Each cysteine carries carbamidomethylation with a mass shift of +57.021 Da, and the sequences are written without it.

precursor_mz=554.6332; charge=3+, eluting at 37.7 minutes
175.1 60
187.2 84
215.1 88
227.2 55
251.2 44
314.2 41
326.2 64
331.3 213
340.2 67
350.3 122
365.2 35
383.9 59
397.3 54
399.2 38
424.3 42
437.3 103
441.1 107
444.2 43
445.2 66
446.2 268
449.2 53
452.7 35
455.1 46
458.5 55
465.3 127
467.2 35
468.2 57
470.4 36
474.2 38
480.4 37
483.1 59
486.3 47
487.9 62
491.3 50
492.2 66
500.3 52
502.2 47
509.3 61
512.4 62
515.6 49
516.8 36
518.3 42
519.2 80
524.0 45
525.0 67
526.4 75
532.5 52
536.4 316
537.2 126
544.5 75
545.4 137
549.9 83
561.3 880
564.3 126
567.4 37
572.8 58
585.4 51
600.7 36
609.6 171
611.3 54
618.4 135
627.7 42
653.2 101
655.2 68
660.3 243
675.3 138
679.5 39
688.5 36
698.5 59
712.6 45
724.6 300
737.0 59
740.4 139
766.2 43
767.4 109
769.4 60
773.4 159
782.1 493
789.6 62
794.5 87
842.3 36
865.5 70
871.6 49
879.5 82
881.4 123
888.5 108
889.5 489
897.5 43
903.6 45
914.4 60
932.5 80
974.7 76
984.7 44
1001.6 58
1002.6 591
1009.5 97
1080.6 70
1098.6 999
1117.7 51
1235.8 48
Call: VDVLHPLDLVDDVGR, 99%
Mods: none
Cleavages seen: 13 of 14
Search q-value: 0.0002
Residues whose order the peaks leave open: V13-G14
Labelled peaks: 175.1 (y1+); 187.2 (a2+); 215.1 (b2+); 331.3 (y3+); 446.2 (y4+); 536.4 (a5+); 549.9 (y10++); 561.3 (y5+); 564.3 (b5+); 618.4 (y11++); 660.3 (y6+); 675.3 (y12++); 724.6 (y13++); 773.4 (y7+); 782.1 (y14++); 888.5 (y8+); 889.5 (b8+); 1001.6 (y9+); 1002.6 (b9+); 1098.6 (y10+)

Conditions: Sample conditions: run type: fraction series; organism: Candidatus Nanohaloarchaeum antarcticus with Halorubrum lacusprofundi (enrichment co-culture); material: cells (whole cell protein extract); extract: SDS-PAGE gel slice, in-gel trypsin digest; fraction: gel slice 95-175 kDa. Proteins were cut into peptides with trypsin. Mass spectrometer used: Orbitrap Fusion Lumos. Fragment tolerance: 0.5 m/z.